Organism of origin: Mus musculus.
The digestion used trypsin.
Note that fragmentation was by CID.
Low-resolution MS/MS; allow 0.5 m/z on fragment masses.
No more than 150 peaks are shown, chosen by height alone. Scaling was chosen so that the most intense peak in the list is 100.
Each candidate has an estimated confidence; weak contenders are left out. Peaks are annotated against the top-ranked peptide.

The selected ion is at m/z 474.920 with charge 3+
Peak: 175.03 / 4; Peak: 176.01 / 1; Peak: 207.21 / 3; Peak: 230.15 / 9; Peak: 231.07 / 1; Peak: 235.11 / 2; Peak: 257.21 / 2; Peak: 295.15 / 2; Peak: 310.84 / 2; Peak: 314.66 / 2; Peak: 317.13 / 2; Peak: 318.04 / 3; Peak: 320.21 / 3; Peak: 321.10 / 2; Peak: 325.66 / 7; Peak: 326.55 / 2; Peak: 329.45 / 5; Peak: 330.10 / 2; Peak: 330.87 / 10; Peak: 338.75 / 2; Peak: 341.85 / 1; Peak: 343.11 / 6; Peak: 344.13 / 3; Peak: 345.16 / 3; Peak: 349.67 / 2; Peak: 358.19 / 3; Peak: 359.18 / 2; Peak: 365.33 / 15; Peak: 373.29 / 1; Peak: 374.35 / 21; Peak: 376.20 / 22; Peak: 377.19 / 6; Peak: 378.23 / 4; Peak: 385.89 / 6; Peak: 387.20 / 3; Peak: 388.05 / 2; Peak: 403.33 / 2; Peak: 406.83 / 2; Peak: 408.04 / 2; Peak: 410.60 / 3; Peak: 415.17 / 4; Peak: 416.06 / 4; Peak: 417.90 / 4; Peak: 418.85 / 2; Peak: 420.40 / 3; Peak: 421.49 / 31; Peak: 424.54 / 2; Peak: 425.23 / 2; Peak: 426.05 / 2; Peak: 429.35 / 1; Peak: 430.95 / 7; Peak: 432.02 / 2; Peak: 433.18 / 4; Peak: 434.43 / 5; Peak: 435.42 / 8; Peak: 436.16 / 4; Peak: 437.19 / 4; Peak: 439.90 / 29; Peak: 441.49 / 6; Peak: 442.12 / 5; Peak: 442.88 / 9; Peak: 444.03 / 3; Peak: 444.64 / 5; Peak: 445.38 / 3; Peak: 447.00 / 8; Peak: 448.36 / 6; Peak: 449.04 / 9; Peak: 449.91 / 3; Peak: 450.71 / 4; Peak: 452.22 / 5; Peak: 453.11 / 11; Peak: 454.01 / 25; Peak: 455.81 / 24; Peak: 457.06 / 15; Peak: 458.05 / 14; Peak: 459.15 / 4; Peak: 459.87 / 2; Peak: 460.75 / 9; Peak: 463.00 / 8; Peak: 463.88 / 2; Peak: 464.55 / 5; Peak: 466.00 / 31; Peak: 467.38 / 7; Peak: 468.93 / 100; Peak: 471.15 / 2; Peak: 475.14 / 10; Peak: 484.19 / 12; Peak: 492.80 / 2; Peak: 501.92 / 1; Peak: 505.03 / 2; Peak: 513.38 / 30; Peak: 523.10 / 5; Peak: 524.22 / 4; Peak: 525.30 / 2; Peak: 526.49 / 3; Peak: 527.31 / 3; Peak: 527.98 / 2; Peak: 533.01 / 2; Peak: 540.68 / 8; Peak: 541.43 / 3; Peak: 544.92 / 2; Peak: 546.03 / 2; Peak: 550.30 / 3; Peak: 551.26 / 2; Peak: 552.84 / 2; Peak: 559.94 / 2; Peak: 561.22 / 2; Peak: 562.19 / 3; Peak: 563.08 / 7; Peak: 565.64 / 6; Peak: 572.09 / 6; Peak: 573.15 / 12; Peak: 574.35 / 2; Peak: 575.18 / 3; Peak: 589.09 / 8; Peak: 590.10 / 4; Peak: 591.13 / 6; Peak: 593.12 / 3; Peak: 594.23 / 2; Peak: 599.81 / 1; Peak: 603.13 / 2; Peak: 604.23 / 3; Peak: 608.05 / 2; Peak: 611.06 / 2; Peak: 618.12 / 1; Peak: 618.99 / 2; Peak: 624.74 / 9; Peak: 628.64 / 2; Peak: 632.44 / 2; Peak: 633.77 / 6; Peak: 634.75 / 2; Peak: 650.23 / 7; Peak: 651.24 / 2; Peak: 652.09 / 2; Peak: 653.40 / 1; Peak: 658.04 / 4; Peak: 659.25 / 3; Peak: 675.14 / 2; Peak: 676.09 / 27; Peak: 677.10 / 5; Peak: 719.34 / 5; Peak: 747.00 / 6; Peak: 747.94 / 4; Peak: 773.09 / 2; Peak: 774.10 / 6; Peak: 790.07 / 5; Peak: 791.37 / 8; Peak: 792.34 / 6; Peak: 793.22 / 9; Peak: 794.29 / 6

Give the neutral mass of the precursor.
Neutral mass = 3 × (m/z − 1.00728) = 1421.738 Da.

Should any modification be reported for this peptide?
Yes, specifically a TMT 6/10/11-plex tag on the N-terminus.

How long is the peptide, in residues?
11 residues long.

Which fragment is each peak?
y1 = 175.03; y3 = 343.11; y6 = 650.23; y7++ = 374.35; b4 = 676.09; b6++ = 455.81; b7++ = 484.19; b10++ = 624.74; prec-H2O+++ = 468.93; y6 isotope = 651.24; b4 isotope = 677.10

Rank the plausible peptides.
{"[TMT6plex]-NNMSPHGIPAR": "confident"}

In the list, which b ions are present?
b4, b6, b7 and b10.

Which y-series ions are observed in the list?
y1, y3, y6 and y7.

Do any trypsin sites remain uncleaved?
There are none.

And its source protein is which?
Metastasis-associated protein MTA1 (Mta1, Q8K4B0), residues 446 to 456.